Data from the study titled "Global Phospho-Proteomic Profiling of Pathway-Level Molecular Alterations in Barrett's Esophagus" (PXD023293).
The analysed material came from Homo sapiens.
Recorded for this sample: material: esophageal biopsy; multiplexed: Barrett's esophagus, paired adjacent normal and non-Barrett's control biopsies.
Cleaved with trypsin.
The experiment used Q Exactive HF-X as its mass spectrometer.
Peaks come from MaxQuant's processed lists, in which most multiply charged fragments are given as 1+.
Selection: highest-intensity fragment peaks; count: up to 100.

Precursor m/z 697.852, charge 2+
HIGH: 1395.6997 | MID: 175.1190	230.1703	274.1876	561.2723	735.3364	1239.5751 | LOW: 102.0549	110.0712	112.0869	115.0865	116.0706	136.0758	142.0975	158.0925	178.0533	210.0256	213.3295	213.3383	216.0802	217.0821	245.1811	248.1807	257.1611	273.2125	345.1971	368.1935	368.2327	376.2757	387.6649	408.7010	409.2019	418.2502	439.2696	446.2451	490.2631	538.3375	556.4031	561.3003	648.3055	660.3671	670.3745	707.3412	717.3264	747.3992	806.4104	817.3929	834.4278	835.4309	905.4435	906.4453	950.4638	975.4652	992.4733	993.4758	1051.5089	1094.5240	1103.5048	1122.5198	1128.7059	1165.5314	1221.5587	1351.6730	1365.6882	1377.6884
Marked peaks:
274.19,y2
175.12,y1
561.27,b3
735.34,b5
230.17,intact tag
345.20,b1
834.43,y8
257.16,y2-NH3
717.33,b5-H2O
158.09,y1-NH3
1103.50,b9-H2O
648.31,b4
446.25,b2
905.44,b7
102.05,E immonium
112.09,R-NH3 immonium
409.20,y8-NH3 2+
707.34,a5
418.25,a2
490.26,y4
747.40,y7
561.30,y5
660.37,y6
992.47,b8
Proposed sequence: [+229.1629]-DTDSSVASEVR - 99%
Bonds covered: 10 of 10
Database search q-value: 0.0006
Protein: Lipolysis-stimulated lipoprotein receptor (LSR, Q86X29)
Location: 378-388
Protein's organism: Homo sapiens
Neutral mass: 1393.689 Da
Residues whose order the peaks leave open: none